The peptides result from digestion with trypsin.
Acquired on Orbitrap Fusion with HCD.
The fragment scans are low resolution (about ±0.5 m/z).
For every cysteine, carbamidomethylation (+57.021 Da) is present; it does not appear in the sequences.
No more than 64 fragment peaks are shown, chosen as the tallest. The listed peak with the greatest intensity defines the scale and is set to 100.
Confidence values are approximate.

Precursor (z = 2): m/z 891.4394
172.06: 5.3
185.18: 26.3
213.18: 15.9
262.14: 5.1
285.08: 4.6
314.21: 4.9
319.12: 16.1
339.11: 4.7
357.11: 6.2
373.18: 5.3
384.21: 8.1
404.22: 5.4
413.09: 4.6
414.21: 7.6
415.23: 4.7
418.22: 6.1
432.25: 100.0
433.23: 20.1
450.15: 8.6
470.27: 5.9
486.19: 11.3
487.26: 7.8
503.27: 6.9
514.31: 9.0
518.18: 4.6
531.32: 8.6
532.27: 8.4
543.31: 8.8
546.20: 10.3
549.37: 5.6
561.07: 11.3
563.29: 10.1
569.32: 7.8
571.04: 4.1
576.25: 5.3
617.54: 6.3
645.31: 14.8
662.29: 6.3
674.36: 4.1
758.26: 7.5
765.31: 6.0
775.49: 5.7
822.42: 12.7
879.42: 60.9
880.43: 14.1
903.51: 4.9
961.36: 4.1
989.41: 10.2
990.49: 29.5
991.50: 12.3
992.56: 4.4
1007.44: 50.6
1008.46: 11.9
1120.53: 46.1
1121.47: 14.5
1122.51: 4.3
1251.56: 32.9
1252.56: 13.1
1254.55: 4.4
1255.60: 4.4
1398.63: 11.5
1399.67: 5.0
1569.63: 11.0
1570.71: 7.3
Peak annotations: none
Peptide matches: no peptide assigned